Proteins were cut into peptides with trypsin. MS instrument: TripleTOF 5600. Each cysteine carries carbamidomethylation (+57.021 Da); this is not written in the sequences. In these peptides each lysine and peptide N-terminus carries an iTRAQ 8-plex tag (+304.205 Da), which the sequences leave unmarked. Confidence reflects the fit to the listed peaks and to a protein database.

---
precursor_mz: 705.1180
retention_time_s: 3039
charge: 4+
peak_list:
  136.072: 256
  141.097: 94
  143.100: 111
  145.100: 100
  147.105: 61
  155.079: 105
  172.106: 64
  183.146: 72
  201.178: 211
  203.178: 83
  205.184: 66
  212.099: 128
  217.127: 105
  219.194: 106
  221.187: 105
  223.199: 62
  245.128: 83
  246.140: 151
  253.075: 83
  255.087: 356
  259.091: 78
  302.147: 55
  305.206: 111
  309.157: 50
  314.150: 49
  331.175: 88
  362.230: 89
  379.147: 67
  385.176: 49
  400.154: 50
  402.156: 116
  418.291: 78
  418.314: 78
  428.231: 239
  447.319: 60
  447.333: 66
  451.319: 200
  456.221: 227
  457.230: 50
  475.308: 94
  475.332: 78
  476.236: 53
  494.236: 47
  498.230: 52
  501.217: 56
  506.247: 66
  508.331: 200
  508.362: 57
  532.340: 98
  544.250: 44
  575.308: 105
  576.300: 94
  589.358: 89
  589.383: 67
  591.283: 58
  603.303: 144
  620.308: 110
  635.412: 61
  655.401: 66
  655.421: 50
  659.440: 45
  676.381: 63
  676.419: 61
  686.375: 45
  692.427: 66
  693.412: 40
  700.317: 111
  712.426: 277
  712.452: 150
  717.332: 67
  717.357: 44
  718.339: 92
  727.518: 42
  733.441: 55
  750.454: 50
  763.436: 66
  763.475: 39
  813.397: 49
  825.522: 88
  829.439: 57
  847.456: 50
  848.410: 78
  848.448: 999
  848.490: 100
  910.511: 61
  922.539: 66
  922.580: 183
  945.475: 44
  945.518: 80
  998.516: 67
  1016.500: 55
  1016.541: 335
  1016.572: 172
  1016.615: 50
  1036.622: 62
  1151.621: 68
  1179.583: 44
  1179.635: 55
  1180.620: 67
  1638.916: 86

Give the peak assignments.
| m/z | ion |
|---|---|
| 302.147 | GPF internal |
| 309.157 | PGGP internal |
| 362.230 | b1 |
| 447.319 | a2 |
| 451.319 | y1 |
| 456.221 | PGGPF internal |
| 508.331 | y2 |
| 532.340 | b3 |
| 589.358 | b4 |
| 655.401 | y3 |
| 676.381 | b5 |
| 712.426 | y4 |
| 825.522 | y5 |
| 848.448 | b7 |
| 922.580 | y6 |
| 945.475 | b8 |
| 998.516 | b9-H2O |
| 1016.541 | b9 |
| 1036.622 | y7 |
| 1179.583 | b10 |
| 1638.916 | y13 |

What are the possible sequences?
GLGGSGDPAYPGGPFFNPLGFGK, probability 99%

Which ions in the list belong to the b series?
b1, b3, b4, b5, b7, b8, b9 and b10.